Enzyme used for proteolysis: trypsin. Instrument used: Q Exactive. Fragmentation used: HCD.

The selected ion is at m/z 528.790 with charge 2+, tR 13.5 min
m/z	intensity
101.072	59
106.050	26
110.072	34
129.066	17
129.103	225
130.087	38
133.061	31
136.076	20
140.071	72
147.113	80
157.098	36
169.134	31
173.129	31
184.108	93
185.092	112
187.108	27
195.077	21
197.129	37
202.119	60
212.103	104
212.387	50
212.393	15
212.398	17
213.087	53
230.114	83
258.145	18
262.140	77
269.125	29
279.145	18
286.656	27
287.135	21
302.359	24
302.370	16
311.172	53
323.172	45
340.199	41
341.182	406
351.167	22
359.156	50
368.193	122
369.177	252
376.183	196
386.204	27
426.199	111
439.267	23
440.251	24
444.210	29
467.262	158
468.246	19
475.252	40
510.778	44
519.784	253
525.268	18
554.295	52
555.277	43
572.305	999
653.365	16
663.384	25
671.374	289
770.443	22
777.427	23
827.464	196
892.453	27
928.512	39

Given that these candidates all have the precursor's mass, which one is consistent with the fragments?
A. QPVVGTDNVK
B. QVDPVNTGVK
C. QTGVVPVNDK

Chosen: C (QTGVVPVNDK).

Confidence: very strong, 99%
Peak labels: 101.072 is a1; 129.103 is y1-H2O; 130.087 is y1-NH3; 147.113 is y1; 157.098 is GV internal; 169.134 is VP-CO internal; 197.129 is VP internal; 202.119 is a2; 212.103 is b2-H2O; 213.087 is b2-NH3; 230.114 is b2; 258.145 is TGV internal; 262.140 is y2; 269.125 is b3-H2O; 286.656 is y5^2+; 287.135 is b3; 311.172 is PVN internal; 359.156 is y3-NH3; 368.193 is b4-H2O; 369.177 is b4-NH3; 376.183 is y3; 386.204 is b4; 426.199 is PVND internal; 467.262 is b5-H2O; 468.246 is b5-NH3; 475.252 is y4; 519.784 is prec-H2O^2+; 554.295 is y5-H2O; 555.277 is y5-NH3; 572.305 is y5; 653.365 is y6-H2O; 663.384 is b7-H2O; 671.374 is y6; 770.443 is y7; 777.427 is b8-H2O; 827.464 is y8; 892.453 is b9-H2O; 928.512 is y9